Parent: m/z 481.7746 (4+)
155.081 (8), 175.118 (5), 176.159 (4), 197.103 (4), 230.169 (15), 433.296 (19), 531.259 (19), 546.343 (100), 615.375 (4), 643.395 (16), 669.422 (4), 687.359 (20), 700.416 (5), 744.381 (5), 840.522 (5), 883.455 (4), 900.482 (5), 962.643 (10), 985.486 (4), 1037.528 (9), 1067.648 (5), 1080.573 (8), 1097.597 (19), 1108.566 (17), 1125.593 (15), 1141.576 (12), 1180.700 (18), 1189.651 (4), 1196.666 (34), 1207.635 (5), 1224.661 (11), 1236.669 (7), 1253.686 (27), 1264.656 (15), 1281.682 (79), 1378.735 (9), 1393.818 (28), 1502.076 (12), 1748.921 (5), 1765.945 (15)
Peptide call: (tmt)-RGEDGRPGAVGPP(ox)GK(tmt), probable, 90%
Mods: a TMT 6/10/11-plex tag on the N-terminus, oxidation on P13 and a TMT 6/10/11-plex tag on K15
Error: +0.0 ppm
Backbone bonds with an ion: 8 of 14
From protein: Fibrillar collagen NC1 domain-containing protein (NEMVEDRAFT_v1g205652, A7S288)
Position in protein: 853-867
Protein's organism: Nematostella vectensis
Neutral mass: 1923.069 Da
Fragment ions:
- y2 +GK(tmt), 433.30
- y3 +P(ox), 546.34
- y4 +P, 643.40
- y5 +G, 700.42
- y10, 1180.70
- b4, 687.36
- b5 +G, 744.38
- b6 +R, 900.48
- b9 +PGA, 1125.59
- b10 +V, 1224.66
- b11 +G, 1281.68
- b12 +P, 1378.74
- b6-NH3, 883.46
- b8-NH3, 1037.53
- b9-NH3, 1108.57
- b10-NH3, 1207.64
- b11-NH3, 1264.66
- a9, 1097.60
- a10, 1196.67
- a11, 1253.69
- int PG, 155.08
- tag ion, 230.17

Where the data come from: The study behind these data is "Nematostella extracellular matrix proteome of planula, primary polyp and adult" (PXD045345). Taxon: Nematostella vectensis. Recorded for this sample: material: decellularized mesoglea (extracellular matrix). Proteolysis was carried out with trypsin. The peptides were measured on Q Exactive.